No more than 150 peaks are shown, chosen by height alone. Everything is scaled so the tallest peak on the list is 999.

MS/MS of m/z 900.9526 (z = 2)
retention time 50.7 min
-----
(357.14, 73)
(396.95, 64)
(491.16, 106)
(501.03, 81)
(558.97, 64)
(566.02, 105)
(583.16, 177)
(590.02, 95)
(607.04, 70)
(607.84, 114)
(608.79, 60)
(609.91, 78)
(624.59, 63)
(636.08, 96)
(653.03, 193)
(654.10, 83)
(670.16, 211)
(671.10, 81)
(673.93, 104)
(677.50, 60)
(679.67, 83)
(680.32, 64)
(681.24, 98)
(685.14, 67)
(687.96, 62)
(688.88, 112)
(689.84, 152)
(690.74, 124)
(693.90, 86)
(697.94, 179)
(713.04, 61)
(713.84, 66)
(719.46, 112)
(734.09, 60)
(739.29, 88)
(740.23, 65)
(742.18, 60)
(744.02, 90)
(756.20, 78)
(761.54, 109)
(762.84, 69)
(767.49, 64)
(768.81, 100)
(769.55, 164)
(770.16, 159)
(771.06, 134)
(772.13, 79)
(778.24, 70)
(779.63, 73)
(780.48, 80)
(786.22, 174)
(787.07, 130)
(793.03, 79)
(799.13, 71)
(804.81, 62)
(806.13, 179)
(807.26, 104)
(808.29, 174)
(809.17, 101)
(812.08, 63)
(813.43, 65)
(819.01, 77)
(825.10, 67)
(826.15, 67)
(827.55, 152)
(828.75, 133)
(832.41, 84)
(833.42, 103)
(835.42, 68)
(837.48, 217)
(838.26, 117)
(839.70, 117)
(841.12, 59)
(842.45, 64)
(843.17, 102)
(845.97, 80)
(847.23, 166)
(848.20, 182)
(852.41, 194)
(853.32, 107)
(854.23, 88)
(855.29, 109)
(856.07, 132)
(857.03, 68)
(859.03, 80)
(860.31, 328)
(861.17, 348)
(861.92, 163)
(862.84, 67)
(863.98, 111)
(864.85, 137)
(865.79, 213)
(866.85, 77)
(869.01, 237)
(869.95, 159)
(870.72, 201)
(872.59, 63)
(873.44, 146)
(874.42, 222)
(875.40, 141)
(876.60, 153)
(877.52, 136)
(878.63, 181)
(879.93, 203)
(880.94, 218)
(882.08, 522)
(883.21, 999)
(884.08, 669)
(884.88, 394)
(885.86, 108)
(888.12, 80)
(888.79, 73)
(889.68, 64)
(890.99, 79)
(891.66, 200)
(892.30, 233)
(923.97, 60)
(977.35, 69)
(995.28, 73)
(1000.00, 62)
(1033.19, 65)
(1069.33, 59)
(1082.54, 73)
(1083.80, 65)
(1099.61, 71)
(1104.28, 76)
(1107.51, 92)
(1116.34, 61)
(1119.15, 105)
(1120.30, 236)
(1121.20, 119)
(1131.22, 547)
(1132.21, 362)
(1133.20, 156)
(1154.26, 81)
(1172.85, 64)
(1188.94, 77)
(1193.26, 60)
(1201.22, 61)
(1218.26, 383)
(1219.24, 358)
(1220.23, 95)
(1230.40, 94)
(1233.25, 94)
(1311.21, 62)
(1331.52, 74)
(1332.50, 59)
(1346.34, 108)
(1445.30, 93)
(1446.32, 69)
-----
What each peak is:
mz,ion
491.16,y4
566.02,b5-NH3 or y10^2
583.16,b5
590.02,y5
653.03,b6-NH3
654.10,b6-NH3+i
670.16,b6
671.10,b6+i
806.13,y7
807.26,y7+i
882.08,b8
891.66,p-H2O^2
977.35,b9-H2O
995.28,b9
1131.22,y10
1132.21,y10+i
1193.26,b11-H2O
1201.22,y11-NH3
1218.26,y11
1219.24,y11+i
1331.52,y12
1332.50,y12+i
1445.30,y13
1446.32,y13+i
Possible identities:
1) NQLNLSPDISEVSQEK	secure, 99%
Mods: none | Theoretical neutral mass: 1799.8901 Da | Precursor mass error: +0.3 ppm | Matched intensity: 22% | Backbone bonds with an ion: 8 of 15 | Residues the ladder does not order: N1-L3, P7-D8, S10-E11, S13-K16

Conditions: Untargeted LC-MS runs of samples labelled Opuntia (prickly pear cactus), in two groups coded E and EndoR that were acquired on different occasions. Proteolysis was carried out with trypsin. Spectra were acquired by CID fragmentation. Low-resolution MS/MS; allow 0.5 m/z on fragment masses.